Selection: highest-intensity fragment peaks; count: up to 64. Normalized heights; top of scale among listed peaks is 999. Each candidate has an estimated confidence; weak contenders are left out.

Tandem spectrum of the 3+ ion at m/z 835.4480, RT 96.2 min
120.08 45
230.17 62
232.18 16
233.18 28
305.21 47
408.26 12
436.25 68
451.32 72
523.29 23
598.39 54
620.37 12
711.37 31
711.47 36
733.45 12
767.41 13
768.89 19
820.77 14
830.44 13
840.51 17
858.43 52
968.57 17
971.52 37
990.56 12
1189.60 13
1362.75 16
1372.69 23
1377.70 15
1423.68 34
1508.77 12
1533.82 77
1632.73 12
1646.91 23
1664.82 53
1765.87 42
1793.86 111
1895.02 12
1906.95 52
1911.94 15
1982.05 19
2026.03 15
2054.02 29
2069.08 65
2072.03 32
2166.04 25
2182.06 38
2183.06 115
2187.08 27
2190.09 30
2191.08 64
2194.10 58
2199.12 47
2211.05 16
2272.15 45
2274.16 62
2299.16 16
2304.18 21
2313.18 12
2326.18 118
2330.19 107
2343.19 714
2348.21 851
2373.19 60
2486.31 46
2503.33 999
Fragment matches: nothing assigned
Assignment: no reliable match
Precursor neutral mass: 2503.322 Da

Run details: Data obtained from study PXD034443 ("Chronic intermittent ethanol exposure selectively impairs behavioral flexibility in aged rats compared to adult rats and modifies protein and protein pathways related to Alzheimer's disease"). The specimen is from Rattus norvegicus. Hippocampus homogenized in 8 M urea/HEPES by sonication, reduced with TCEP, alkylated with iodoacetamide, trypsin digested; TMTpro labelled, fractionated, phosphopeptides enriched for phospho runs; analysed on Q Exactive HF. Proteins were cut into peptides with trypsin. The mass spectrometer used for acquisition was Q Exactive HF.